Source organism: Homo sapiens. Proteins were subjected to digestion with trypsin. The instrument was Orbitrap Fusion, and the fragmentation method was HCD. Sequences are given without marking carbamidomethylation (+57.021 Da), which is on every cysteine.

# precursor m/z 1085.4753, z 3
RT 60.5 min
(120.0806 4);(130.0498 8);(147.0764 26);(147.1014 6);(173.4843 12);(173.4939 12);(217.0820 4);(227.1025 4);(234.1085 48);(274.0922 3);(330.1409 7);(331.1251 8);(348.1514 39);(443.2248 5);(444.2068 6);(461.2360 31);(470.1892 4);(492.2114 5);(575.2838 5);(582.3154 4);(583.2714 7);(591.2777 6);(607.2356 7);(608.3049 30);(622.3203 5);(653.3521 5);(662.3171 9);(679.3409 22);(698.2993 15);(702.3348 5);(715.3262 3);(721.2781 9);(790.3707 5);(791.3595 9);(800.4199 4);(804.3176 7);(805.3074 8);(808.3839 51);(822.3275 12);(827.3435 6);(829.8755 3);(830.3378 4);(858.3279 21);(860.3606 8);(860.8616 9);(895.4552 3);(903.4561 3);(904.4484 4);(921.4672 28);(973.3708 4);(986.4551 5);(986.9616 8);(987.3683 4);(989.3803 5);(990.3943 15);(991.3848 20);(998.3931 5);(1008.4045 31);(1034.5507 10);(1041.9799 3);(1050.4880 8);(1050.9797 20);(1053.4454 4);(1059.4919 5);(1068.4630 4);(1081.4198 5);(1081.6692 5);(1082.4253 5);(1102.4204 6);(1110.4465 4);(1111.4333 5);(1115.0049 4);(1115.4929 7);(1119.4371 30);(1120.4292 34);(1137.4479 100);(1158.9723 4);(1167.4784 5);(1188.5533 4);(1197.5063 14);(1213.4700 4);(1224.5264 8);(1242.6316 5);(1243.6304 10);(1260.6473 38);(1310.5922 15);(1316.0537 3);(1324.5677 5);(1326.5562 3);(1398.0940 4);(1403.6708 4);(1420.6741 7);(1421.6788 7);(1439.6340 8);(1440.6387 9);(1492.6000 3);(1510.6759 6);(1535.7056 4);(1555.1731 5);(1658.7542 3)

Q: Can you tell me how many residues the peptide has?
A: Number of residues: 28.

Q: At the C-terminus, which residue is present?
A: Glutamine [Q].

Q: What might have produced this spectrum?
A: GFTDADNTWEPEENLDCPELIEAFLNSQ - near certain

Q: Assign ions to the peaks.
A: 120.0806 (Imm-F), 130.0498 (y1-NH3), 147.0764 (y1), 217.0820 (y2-NH3), 227.1025 (int. EP), 234.1085 (y2), 330.1409 (y3-H2O), 331.1251 (y3-NH3), 348.1514 (y3), 443.2248 (y4-H2O), 444.2068 (y4-NH3), 461.2360 (y4), 470.1892 (int. PEEN), 492.2114 (b5), 582.3154 (int. PELIE), 583.2714 (int. PEENL), 591.2777 (y5-NH3), 607.2356 (b6), 608.3049 (y5), 653.3521 (int. PELIEA), 662.3171 (y6-NH3), 679.3409 (y6), 698.2993 (int. PEENLD), 721.2781 (b7), 790.3707 (y7-H2O), 791.3595 (y7-NH3), 804.3176 (b8-H2O), 805.3074 (b8-NH3), 808.3839 (y7), 822.3275 (b8), 903.4561 (y8-H2O), 904.4484 (y8-NH3), 921.4672 (y8), 990.3943 (b9-H2O), 991.3848 (b9-NH3), 1008.4045 (b9), 1034.5507 (y9), 1119.4371 (b10-H2O), 1120.4292 (b10-NH3), 1137.4479 (b10), 1242.6316 (y11-H2O), 1243.6304 (y11-NH3), 1260.6473 (y11), 1420.6741 (y12), 1421.6788 (y12 isotope), 1535.7056 (y13)

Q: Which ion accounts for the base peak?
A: The signal at m/z 1137.4479 corresponds to b10, namely the first 10 residues (GFTDADNTWE), charge 1+.

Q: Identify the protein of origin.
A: Chromobox protein homolog 3 (CBX3, Q13185), residues 53 to 80.

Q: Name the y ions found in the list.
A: y1, y2, y3, y4, y5, y6, y7, y8, y9, y11, y12 and y13.

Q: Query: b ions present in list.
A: b5, b6, b7, b8, b9 and b10.